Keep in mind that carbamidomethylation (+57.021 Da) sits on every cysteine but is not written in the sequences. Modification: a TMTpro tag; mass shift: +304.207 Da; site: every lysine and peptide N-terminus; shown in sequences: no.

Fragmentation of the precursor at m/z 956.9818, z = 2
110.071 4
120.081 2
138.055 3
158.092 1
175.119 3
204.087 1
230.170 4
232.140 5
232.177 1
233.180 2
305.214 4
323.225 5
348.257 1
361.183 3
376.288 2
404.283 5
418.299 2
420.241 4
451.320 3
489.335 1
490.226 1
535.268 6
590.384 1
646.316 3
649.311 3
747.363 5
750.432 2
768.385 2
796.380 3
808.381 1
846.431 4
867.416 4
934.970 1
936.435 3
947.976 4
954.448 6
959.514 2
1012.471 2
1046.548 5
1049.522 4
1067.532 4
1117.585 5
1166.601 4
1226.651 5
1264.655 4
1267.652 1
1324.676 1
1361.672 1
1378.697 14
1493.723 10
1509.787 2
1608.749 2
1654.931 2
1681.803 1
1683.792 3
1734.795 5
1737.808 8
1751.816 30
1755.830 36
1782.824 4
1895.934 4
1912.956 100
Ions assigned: 175.119 -> y1 +R, 232.140 -> y2 +G, 361.183 -> y3 +E, 490.226 -> y4 +E, 646.316 -> y6 +GV, 747.363 -> y7 +T, 846.431 -> y8 +V, 959.514 -> y9 +I, 1046.548 -> y10 +S, 1117.585 -> y11 +A, 1264.655 -> y12 +F, 1378.697 -> y13 +N, 1493.723 -> y14 +D, 420.241 -> b1 +D, 535.268 -> b2 +D, 649.311 -> b3 +N, 796.380 -> b4 +F, 867.416 -> b5 +A, 954.448 -> b6 +S, 1067.532 -> b7 +I, 1166.601 -> b8 +V, 1267.652 -> b9 +T, 1324.676 -> b10 +G, 158.092 -> y1-17, 1361.672 -> y13-17, 936.435 -> b6-18, 1049.522 -> b7-18, 768.385 -> a4, 947.976 -> precursor-18^2, 1912.956 -> precursor, 120.081 -> Imm-F, 305.214 -> intact tag
Ranking:
#1 DDNFASIVTGVEEGR 0.99
Elemental formula: C75[13C]7H130N20[15N]2O30
Backbone bonds with an ion: 14 of 14
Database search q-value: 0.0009
Specificity: one end was not made by the enzyme

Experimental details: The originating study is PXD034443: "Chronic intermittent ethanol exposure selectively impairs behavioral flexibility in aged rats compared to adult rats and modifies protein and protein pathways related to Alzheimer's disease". The sample under study is from Rattus norvegicus. Experimental condition: material: hippocampus; time: aged (70 weeks old at start); tmt mix: ethanol gavage and water gavage rats; fraction: 14. Proteins were digested with trypsin. These spectra were measured on Q Exactive HF.